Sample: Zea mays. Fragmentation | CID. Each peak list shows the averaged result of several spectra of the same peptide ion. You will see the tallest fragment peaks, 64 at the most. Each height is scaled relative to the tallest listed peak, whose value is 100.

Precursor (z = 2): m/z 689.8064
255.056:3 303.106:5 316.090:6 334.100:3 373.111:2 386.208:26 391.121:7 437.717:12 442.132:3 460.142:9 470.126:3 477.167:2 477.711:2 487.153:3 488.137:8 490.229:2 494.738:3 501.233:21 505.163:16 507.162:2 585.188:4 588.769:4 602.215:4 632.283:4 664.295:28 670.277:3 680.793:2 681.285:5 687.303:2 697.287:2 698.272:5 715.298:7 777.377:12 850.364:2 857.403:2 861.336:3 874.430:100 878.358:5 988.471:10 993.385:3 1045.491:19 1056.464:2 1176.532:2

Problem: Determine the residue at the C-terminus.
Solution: That is arginine (R).

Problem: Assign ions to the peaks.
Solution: y3 +PNR at 386.208, y4 +D at 501.233, y5 +Y at 664.295, y6 +L at 777.377, y7 +P at 874.430, y7²⁺ at 437.717, y8 +N at 988.471, y8²⁺ at 494.738, y9 +G at 1045.491, y10 +M at 1176.532, y10²⁺ at 588.769, y11²⁺ +S at 632.283, b3 +DSM at 334.100, b4 +G at 391.121, b5 +N at 505.163, b6 +P at 602.215, b7 +L at 715.298, b8 +Y at 878.358, b9 +D at 993.385, y7-NH3 at 857.403, b3-H2O at 316.090, b4-H2O at 373.111, b5-H2O at 487.153, b5-NH3 at 488.137, b6-NH3 at 585.188, b7-H2O at 697.287, b7-NH3 at 698.272, b8-NH3 at 861.336, a5 at 477.167, a7 at 687.303, a8 at 850.364, prec-H2O²⁺ at 680.793, prec-NH3²⁺ at 681.285, MGN internal at 303.106

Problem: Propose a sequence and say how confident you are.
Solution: DSMGNPLYDPNR (confidence 99%)

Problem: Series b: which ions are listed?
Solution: b3, b4, b5, b6, b7, b8 and b9.

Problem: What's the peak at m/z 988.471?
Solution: m/z: 988.471 | Ion: y8 | Description: the last 8 residues (NPLYDPNR), charge 1+

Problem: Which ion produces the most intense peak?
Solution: The peak at m/z 874.430 is y7: the last 7 residues (PLYDPNR), charge 1+.